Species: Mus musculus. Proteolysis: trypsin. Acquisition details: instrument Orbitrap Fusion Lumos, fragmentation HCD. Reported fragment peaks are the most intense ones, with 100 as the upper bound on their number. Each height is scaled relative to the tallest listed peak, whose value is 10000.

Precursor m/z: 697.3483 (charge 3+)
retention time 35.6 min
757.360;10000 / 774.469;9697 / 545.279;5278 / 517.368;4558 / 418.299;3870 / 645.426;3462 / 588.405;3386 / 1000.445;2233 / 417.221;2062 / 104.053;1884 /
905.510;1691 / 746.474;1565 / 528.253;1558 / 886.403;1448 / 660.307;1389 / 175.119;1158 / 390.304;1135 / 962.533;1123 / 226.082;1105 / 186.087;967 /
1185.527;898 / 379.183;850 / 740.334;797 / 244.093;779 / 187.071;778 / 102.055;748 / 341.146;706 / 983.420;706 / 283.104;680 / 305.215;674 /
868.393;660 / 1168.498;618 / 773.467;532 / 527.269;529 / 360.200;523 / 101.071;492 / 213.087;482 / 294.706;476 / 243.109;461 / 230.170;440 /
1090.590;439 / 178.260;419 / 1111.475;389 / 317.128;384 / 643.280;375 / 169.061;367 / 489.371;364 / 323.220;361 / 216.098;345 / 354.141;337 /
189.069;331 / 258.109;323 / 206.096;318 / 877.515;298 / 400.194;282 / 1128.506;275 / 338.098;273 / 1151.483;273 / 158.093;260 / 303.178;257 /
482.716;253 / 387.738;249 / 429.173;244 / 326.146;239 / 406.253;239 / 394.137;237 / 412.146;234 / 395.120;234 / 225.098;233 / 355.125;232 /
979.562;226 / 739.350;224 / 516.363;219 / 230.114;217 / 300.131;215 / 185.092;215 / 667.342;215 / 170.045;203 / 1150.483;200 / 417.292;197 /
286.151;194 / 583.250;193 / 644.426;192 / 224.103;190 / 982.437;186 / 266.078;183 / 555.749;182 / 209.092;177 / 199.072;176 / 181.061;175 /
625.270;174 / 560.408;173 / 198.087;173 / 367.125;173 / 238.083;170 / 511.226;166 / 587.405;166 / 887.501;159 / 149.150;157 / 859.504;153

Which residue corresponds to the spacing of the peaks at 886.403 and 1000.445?
Here the gap is 114.042, a match for asparagine (N) with its residue mass of 114.043.

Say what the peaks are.
757.360 = y7, 774.469 = b5, 545.279 = y5, 517.368 = b2, 418.299 = b1, 645.426 = b4, 588.405 = b3, 1000.445 = y9, 417.221 = y4, 104.053 = imm M, 905.510 = b6, 746.474 = a5, 528.253 = y5-17, 886.403 = y8, 660.307 = y6, 175.119 = y1, 390.304 = a1, 962.533 = b7, 226.082 = int. NE-18, 186.087 = int. GQ, 1185.527 = y11, 379.183 = y7^2, 740.334 = y7-17, 244.093 = int. NE, 187.071 = int. GE, 102.055 = imm E, 341.146 = int. NEP, 983.420 = y9-17, 305.215 = cleaved tag, 868.393 = y8-18, 1168.498 = y11-17, 360.200 = y3, 101.071 = imm Q, 213.087 = int. PD, 243.109 = int. QN, 1090.590 = b8, 1111.475 = y10-17, 317.128 = int. MGQ, 643.280 = y6-17, 169.061 = int. GE-18, 489.371 = a2, 216.098 = int. NE-28, 189.069 = int. MG, 258.109 = int. AGE, 877.515 = a6, 400.194 = y4-17, 1128.506 = y10, 158.093 = y1-17, 303.178 = y2, 429.173 = int. GQNE, 739.350 = y7-18, 300.131 = int. GQN, 185.092 = int. PD-28, 286.151 = y2-17, 583.250 = int. PDQGGQ, 982.437 = y9-18, 555.749 = y10-18^2, 560.408 = a3, 887.501 = b6-18

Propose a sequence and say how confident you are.
  [TMTpro]-LVAGEMGQNEPDQGGQR - near certain, 99%

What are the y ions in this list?
y1, y2, y3, y4, y5, y6, y7, y8, y9, y10 and y11.